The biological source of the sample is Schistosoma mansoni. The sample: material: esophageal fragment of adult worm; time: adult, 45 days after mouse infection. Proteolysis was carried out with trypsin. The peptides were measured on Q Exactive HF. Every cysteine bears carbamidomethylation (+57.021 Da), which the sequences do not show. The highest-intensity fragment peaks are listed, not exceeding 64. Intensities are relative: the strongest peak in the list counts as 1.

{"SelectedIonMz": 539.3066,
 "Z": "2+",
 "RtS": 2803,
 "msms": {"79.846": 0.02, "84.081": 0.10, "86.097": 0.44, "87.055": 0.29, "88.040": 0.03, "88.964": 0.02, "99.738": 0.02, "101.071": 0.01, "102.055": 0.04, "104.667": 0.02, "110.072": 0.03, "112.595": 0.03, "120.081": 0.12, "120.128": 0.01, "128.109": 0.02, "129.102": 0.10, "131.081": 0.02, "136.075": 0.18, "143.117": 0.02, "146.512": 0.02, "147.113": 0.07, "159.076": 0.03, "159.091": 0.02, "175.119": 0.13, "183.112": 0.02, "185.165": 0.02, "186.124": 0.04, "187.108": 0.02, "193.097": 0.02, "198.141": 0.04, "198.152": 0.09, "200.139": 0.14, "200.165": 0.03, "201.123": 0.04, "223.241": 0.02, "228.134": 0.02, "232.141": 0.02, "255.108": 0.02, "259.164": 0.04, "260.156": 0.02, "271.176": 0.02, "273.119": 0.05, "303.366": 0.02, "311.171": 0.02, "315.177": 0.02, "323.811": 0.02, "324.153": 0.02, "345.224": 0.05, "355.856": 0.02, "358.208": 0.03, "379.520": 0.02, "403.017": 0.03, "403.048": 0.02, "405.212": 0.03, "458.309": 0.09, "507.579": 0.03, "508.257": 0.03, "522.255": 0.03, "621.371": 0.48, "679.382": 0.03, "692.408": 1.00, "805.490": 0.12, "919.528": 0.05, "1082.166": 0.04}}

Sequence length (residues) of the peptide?
10 residues.

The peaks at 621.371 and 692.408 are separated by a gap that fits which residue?
The spacing comes out at 71.037. That corresponds to alanine (A), residue mass 71.037.

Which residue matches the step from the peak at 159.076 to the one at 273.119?
The gap equals 114.043 and corresponds to asparagine (N), which has a residue mass of 114.043.

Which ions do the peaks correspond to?
175.119 is y1, 345.224 is y3, 458.309 is y4, 621.371 is y5, 692.408 is y6, 805.490 is y7, 919.528 is y8, 159.076 is b2, 273.119 is b3, 271.176 is y2-NH3, 255.108 is b3-H2O, 131.081 is a2, 200.139 is internal-NI-CO, 228.134 is internal-NI, 405.212 is internal-AYIG, 86.097 is immonium L/I, 87.055 is immonium N, 136.075 is immonium Y

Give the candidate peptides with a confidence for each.
ASNIAYIGLR (99%)

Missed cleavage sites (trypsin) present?
It has none.

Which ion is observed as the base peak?
Ion y6 is the peak at m/z 692.408: the last 6 residues (AYIGLR), charge 1+.

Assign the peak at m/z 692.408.
The peak at m/z 692.408 is y6: the last 6 residues (AYIGLR), charge 1+.